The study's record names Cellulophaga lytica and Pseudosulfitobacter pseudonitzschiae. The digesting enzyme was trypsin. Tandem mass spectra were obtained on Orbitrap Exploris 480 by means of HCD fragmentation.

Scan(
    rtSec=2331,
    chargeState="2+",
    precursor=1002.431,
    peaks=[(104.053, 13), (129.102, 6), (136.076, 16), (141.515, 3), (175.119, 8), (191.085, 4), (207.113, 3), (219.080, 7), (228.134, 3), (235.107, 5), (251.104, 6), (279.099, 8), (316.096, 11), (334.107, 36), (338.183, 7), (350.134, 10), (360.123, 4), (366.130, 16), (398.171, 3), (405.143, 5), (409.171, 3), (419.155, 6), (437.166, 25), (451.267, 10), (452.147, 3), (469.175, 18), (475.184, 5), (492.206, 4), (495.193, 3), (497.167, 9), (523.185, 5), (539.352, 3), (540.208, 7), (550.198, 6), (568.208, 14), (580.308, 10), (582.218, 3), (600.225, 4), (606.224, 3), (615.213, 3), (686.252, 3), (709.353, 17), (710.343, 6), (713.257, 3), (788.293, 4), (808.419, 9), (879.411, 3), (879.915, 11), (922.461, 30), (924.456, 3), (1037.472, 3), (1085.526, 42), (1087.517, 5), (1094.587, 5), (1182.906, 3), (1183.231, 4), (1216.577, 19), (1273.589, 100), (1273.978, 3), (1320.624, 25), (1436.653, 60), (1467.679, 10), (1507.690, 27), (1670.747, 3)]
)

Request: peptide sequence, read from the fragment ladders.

The uncharged mass of the precursor at m/z 1002.431 (2+) is 2002.847 Da.

From a start of water plus a proton (19.018), the y ions read from the C-terminal end:
y1 175.119: +156.101 = R
y2 338.183: +163.064 = Y
y3 451.267: +113.084 = L/I
y4 580.308: +129.041 = E
y5 709.353: +129.045 = E
y6 808.419: +99.066 = V
y7 922.461: +114.042 = N
y8 1085.526: +163.065 = Y
y9 1216.577: +131.051 = M
y10 1273.589: +57.012 = G
y11 1436.653: +163.064 = Y
y12 1507.690: +71.037 = A
y13 1670.747: +163.057 = Y
The gap from the last y ion to the whole peptide (MH+) is 333.11, which corresponds to tentatively M(+15.99) + W, order unknown

The b series goes from the N-terminus, and its starting value is a proton (1.007):
b2 219.080: +218.073 = tentatively A + M(+15.99), or M + S, order unknown
b3 334.107: +115.027 = D
b4 497.167: +163.060 = Y
b5 568.208: +71.041 = A
b7 788.293: +220.085 = tentatively G + Y, order unknown

Putting the steps together: (218.073 Da)DYAYGMYNVEELYR. This is not a full sequence. L stands for leucine or isoleucine, which have the same mass.

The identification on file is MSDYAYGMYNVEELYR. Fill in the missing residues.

The gap of 218.073 is MS, calculated 218.073.
Peptide mass: 2002.844 Da (calculated).

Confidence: very high, 99%
Peak assignments: 104.053 (immonium M), 136.076 (immonium Y), 175.119 (y1+), 191.085 (a2+), 207.113 (int. YA-CO), 219.080 (b2+), 235.107 (int. YA), 251.104 (int. DY-CO), 279.099 (int. DY), 316.096 (b3-H2O+), 334.107 (b3+), 338.183 (y2+), 350.134 (int. DYA), 366.130 (int. SDY), 398.171 (int. YAY), 437.166 (int. SDYA), 451.267 (y3+), 469.175 (a4+), 497.167 (b4+), 550.198 (b5-H2O+), 568.208 (b5+), 580.308 (y4+), 709.353 (y5+), 713.257 (b6-H2O+), 788.293 (b7+), 808.419 (y6+), 922.461 (y7+), 1085.526 (y8+), 1216.577 (y9+), 1273.589 (y10+), 1436.653 (y11+), 1507.690 (y12+), 1670.747 (y13+)